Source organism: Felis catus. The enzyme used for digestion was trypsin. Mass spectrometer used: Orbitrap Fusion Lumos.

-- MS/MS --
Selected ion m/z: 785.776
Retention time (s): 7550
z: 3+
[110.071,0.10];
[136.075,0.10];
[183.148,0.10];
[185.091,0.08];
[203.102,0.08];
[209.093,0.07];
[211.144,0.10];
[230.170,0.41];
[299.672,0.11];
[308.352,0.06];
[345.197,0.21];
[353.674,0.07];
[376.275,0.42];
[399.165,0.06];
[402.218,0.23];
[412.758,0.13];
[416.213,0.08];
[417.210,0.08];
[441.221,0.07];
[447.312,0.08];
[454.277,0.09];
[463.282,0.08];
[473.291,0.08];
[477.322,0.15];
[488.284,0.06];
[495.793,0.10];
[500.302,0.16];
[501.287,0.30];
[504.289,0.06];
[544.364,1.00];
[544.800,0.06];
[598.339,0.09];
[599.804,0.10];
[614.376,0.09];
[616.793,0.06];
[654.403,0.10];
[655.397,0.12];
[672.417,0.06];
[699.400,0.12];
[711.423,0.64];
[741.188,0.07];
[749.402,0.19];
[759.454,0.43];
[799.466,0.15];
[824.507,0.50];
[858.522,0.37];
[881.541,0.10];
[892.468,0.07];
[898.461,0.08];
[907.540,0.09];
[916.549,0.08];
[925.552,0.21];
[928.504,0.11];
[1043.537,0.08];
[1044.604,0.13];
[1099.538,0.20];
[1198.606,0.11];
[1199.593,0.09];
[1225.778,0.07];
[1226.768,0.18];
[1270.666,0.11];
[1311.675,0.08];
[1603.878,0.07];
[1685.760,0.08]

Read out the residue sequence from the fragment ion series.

The precursor sits at m/z 785.776 with charge 3+, so the neutral mass is 2354.306 Da.

In the y series, reading runs from the C-terminus and begins at water plus a proton (19.018):
y1 376.275: +357.257 = K(+229.16)
y2 447.312: +71.037 = A
y3 544.364: +97.052 = P
y4 672.417: +128.053 = Q
y5 759.454: +87.037 = S
y6 858.522: +99.068 = V
Final y -> MH+: 1496.79 = a gap (residues unknown)

The b series is read from the N-terminus and starts from a proton (1.007):
b2 402.218: +401.211 = a gap, perhaps D + G, after taking off the terminal +229.16
b3 501.287: +99.069 = V
b4 598.339: +97.052 = P
b5 711.423: +113.084 = L/I
b6 824.507: +113.084 = L/I
b7 925.552: +101.045 = T
b 1270.666: +345.114 = a gap (residues unknown)

Joining the ladders at b 1270.666 and y 858.522: 227.13 = a gap, perhaps A + R, or L/I + N, or Q + V

Combined: <gap 401.211>VPLLT<gap 345.114><gap 227.13>VSQPAK[TMT6plex]. These steps give only the mass of each gap. Leu and Ile weigh the same, so both are written L.

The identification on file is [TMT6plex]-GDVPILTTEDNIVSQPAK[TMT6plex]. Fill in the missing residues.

401.211: [TMT6plex]-GD, 401.211 by calculation
345.114: TED, 345.117 by calculation
227.13: NI, 227.127 by calculation
Calculated mass 2354.310 Da; observed 2354.306 Da.

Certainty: firm
Peak annotations:
183.148,int(PI-CO)
185.091,int(TT-H2O)
203.102,int(TT)
211.144,int(PI)
230.170,tag ion
376.275,y1
402.218,b2
447.312,y2
473.291,a3
501.287,b3
544.364,y3
598.339,b4
655.397,y4-NH3
672.417,y4
711.423,b5
759.454,y5
824.507,b6
858.522,y6
907.540,b7-H2O
925.552,b7
1270.666,b10
Looks chimeric with: [TMT6plex]-VGNPWDSNVLYGPLHTK[TMT6plex] (3+), giving y2 477.322, b3 500.302, y6 881.541, b6 898.461, y7 1044.604, b8 1099.538, b9 1198.606